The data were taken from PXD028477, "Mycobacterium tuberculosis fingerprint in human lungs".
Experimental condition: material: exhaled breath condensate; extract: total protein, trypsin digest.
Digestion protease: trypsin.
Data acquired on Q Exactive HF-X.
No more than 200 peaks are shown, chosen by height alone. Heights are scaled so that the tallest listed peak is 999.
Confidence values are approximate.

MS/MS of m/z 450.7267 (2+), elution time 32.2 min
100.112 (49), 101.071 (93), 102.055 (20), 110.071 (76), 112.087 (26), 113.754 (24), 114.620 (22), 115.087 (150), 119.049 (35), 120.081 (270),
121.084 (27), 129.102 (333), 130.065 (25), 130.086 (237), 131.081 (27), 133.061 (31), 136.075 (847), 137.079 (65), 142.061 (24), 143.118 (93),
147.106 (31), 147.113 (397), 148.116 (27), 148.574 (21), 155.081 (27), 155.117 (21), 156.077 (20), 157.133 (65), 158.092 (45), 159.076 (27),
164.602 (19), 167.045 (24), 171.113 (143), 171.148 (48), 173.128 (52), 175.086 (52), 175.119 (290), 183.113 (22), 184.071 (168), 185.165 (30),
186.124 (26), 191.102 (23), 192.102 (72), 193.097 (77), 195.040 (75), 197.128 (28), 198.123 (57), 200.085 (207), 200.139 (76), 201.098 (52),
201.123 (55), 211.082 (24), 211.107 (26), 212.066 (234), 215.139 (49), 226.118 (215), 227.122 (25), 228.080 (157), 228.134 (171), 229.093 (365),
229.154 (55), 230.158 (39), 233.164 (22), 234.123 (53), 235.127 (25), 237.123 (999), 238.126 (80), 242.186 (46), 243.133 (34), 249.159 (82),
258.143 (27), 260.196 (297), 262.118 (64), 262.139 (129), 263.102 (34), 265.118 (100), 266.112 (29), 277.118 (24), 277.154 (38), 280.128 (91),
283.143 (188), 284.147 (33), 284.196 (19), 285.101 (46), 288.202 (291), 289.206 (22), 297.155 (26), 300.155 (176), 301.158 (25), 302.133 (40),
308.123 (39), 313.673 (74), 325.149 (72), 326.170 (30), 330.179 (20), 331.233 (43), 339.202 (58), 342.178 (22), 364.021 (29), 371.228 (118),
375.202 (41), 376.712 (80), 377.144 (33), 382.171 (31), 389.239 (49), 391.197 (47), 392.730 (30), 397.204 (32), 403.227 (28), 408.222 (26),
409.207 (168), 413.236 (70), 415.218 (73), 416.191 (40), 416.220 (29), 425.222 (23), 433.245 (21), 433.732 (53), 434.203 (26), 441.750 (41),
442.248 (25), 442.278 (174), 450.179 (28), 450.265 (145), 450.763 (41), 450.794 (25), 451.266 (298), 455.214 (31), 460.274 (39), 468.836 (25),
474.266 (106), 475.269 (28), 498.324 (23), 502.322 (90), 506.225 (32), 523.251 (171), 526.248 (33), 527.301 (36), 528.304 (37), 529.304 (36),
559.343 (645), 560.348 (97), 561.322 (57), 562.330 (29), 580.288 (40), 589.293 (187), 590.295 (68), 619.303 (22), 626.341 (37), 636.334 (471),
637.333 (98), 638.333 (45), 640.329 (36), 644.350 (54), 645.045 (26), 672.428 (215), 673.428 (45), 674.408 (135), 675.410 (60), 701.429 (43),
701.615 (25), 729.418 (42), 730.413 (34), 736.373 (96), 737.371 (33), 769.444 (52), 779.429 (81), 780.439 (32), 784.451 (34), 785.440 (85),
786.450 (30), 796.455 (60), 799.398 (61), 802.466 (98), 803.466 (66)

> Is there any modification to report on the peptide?
None to report.

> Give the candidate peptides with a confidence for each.
  TYLNFDK, probability 0.99

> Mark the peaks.
y1 at 147.113, y2 at 262.139, y3 at 409.207, y4 at 523.251, y5 at 636.334, y6 at 799.398, b2 at 265.118, y1-H2O at 129.102, y1-NH3 at 130.086, y3-H2O at 391.197, y4-NH3 at 506.225, y5-NH3 at 619.303, a2 at 237.123, LNF internal at 375.202, NFD internal at 377.144, imm(F) at 120.081, imm(Y) at 136.075, imm(F) M+1 at 121.084, imm(Y) M+1 at 137.079, y1 M+1 at 148.116, a2 M+1 at 238.126, y5 M+1 at 637.333, y5 M+2 at 638.333

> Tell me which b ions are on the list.
b2.

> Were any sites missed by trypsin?
Missed cleavages: none.

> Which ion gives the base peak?
m/z: 237.123 | Ion: a2 | Description: the first 2 residues (TY), charge 1+, minus CO